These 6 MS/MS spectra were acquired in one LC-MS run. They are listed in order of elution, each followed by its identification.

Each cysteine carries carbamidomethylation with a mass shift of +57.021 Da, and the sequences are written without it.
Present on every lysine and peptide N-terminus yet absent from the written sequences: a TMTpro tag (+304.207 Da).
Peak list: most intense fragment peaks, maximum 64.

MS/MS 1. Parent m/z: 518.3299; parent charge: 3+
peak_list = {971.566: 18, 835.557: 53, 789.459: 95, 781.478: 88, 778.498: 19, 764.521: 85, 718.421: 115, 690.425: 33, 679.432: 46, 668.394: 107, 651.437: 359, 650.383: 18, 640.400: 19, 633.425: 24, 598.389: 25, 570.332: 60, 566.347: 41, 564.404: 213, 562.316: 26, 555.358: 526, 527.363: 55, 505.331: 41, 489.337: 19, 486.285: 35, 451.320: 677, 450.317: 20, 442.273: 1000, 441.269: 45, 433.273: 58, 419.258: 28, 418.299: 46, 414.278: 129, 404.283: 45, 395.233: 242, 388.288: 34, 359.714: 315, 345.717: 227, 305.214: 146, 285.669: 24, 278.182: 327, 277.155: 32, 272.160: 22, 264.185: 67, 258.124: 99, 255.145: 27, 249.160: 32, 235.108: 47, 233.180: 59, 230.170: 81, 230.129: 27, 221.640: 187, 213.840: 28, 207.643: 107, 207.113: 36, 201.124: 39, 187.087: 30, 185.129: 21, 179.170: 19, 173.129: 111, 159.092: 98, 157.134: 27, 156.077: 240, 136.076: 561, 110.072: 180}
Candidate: HLYALSIK
Probability: 0.99
PTMs: only the fixed ones | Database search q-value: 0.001 | Precursor neutral mass: 1551.968 Da | Specificity: one end was not made by the enzyme | Order not shown by the fragments: none
Labelled peaks:
451.320,y1
564.404,y2
651.437,y3
764.521,y4
835.557,y5
442.273,b1
221.640,b1 2+
555.358,b2
278.182,b2 2+
718.421,b3
359.714,b3 2+
789.459,b4
395.233,b4 2+
633.425,y3-H2O
971.566,b6-H2O
486.285,b6-H2O 2+
414.278,a1
527.363,a2
690.425,a3
157.134,internal AL-CO
173.129,internal LS-CO
185.129,internal AL
201.124,internal LS
207.113,internal YA-CO
235.108,internal YA
249.160,internal LY-CO
272.160,internal ALS
277.155,internal LY
110.072,imm. H
136.076,imm. Y
305.214,tag ion

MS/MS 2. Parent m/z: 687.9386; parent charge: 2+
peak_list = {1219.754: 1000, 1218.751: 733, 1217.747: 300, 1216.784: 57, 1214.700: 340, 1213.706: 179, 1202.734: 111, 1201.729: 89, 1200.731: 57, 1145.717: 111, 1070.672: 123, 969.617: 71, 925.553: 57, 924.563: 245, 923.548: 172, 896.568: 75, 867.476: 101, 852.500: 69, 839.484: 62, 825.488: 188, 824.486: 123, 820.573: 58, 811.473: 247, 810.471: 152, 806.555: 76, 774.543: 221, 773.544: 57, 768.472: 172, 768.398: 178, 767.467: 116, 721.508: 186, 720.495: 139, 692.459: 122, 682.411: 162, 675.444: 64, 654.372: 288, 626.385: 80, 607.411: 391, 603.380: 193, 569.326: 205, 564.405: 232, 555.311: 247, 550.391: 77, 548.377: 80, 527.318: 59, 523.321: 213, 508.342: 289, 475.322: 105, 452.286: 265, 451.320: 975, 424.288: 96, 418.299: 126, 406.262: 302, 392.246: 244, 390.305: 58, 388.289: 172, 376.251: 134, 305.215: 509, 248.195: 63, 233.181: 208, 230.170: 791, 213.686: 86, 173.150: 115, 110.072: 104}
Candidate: SYVLGVK as its M+1 isotope
Probability: 0.99
PTMs: only the fixed ones | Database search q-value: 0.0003 | Precursor neutral mass: 1373.863 Da (M+1 peak) | Order not shown by the fragments: none
Labelled peaks:
451.320,y1
550.391,y2
607.411,y3
720.495,y4
392.246,b1
555.311,b2
654.372,b3
767.467,b4
824.486,b5
923.548,b6
527.318,a2
626.385,a3
305.215,tag ion
768.472,b4 M+1
825.488,b5 M+1

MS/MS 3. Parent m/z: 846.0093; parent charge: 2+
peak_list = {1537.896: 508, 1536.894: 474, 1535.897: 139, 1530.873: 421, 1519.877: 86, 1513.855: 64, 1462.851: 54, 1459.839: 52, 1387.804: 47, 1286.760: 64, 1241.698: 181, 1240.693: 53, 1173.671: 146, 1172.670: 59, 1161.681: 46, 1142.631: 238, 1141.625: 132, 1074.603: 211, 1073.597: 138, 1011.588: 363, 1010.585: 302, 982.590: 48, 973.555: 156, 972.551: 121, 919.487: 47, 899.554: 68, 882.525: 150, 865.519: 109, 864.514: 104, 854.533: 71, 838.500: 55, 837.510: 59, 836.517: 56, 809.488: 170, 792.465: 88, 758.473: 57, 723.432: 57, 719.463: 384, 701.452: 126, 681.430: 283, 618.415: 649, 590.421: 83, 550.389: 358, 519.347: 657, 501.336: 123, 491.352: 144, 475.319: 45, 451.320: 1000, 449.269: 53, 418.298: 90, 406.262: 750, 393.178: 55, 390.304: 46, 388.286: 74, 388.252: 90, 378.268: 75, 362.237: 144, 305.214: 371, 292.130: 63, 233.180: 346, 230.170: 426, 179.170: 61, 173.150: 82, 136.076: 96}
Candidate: TIVTYQMVK
Probability: 0.99
PTMs: only the fixed ones | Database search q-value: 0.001 | Precursor neutral mass: 1690.004 Da | Specificity: one end was not made by the enzyme | Order not shown by the fragments: none
Labelled peaks:
451.320,y1
550.389,y2
681.430,y3
809.488,y4
972.551,y5
1073.597,y6
1172.670,y7
406.262,b1
519.347,b2
618.415,b3
719.463,b4
882.525,b5
1010.585,b6
1141.625,b7
1240.693,b8
792.465,y4-NH3
501.336,b2-H2O
701.452,b4-H2O
864.514,b5-H2O
378.268,a1
491.352,a2
590.421,a3
854.533,a5
982.590,a6
292.130,internal YQ
393.178,internal TYQ
136.076,imm. Y
305.214,tag ion
865.519,b5-H2O M+1
1011.588,b6 M+1

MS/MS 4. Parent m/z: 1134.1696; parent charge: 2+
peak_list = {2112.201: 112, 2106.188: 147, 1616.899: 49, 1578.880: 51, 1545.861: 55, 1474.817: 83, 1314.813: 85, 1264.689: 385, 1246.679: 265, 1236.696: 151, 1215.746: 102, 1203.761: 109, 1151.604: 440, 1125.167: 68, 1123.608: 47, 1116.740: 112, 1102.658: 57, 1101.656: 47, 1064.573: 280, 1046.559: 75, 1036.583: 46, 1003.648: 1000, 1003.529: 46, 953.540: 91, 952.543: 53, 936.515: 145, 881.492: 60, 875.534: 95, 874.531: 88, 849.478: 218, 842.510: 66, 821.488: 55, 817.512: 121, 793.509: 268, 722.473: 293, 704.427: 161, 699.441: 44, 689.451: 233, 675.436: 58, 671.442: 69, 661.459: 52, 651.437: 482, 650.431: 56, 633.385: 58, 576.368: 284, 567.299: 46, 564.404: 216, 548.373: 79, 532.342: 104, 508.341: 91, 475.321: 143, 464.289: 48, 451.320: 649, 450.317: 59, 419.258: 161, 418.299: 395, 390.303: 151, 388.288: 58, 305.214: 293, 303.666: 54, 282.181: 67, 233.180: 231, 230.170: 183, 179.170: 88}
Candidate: LGTLCSQSLPLAASLK
Probability: 0.99
PTMs: only the fixed ones | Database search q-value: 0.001 | Precursor neutral mass: 2266.325 Da | Specificity: one end was not made by the enzyme | Order not shown by the fragments: P10-L11
Labelled peaks:
451.320,y1
564.404,y2
651.437,y3
722.473,y4
793.509,y5
1003.648,y7
1116.740,y8
1203.761,y9
1578.880,y12
418.299,b1
475.321,b2
576.368,b3
689.451,b4
849.478,b5
936.515,b6
1064.573,b7
1151.604,b8
1264.689,b9
1474.817,b11
1545.861,b12
1616.899,b13
671.442,b4-H2O
1046.559,b7-H2O
1246.679,b9-H2O
390.303,a1
548.373,a3
661.459,a4
821.488,a5
1036.583,a7
1123.608,a8
1236.696,a9
1125.167,parent-H2O 2+
282.181,internal PLA
305.214,tag ion

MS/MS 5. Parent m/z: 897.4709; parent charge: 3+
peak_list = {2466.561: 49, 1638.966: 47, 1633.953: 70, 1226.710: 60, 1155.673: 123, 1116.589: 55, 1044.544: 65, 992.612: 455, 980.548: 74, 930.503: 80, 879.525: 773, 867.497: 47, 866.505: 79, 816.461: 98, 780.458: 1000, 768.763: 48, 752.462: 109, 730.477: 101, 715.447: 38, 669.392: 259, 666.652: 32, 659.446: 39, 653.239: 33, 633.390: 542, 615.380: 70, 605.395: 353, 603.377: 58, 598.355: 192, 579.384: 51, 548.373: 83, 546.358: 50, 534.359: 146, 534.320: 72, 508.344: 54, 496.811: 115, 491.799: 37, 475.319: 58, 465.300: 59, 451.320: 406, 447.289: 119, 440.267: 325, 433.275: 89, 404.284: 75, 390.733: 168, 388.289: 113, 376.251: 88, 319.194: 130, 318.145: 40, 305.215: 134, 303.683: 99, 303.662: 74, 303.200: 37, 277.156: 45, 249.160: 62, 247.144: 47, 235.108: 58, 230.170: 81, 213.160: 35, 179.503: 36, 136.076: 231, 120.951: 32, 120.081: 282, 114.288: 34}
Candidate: AASVFVLYATSCANNFAM(ox)K as its M+1 isotope
Probability: 0.99
PTMs: oxidation on M18 | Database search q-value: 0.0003 | Precursor neutral mass: 2689.391 Da (M+1 peak) | Order not shown by the fragments: T10-A13
Labelled peaks:
451.320,y1
598.355,y2
669.392,y3
816.461,y4
930.503,y5
1044.544,y6
376.251,b1
447.289,b2
534.320,b3
633.390,b4
780.458,b5
879.525,b6
992.612,b7
1155.673,b8
1226.710,b9
534.359,y2-CH4SO
866.505,y5-CH4SO
980.548,y6-CH4SO
615.380,b4-H2O
605.395,a4
752.462,a5
213.160,internal VL
235.108,internal YA
247.144,internal VF
249.160,internal LY-CO
277.156,internal LY
120.081,imm. F
136.076,imm. Y
305.215,tag ion

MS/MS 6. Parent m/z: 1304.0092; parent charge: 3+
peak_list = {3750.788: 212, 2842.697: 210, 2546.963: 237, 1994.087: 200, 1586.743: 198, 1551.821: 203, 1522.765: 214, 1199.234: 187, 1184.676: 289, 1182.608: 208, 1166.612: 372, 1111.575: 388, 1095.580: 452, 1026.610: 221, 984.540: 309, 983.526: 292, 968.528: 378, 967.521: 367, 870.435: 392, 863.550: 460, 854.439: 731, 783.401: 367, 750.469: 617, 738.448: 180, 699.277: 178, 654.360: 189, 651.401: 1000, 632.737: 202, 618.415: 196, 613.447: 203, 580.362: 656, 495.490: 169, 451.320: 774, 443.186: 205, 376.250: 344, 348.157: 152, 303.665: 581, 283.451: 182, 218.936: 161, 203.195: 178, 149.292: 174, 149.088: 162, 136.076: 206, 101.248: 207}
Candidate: AFMEALQAGADISM(ox)IGQFGVGFYSAYLVAEK as its M+1 isotope
Probability: 0.98
PTMs: oxidation on M14 | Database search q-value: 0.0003 | Precursor neutral mass: 3909.006 Da (M+1 peak) | Order not shown by the fragments: F2-M3, G9-V20, G21-Y23, S24-A25
Labelled peaks:
451.320,y1
580.362,y2
651.401,y3
750.469,y4
863.550,y5
1026.610,y6
1184.676,y8
1551.821,y11
376.250,b1
654.360,b3
783.401,b4
854.439,b5
967.521,b6
1095.580,b7
1166.612,b8
983.526,y15-NH3 2+
348.157,internal ISM(ox)
136.076,imm. Y
968.528,b6 M+1

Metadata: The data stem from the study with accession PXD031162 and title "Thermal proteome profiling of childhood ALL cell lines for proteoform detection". The sample originates from Homo sapiens. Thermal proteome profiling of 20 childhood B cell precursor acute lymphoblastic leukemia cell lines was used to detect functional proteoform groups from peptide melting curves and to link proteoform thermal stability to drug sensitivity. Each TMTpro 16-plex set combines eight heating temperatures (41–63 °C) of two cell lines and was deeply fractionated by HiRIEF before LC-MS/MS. Sample details: material: cells; health: childhood B cell precursor acute lymphoblastic leukemia; extract: soluble protein after heat treatment; fraction: 56. The proteins had been digested by trypsin. The measurements used Q Exactive HF as the mass spectrometer and HCD for fragmentation.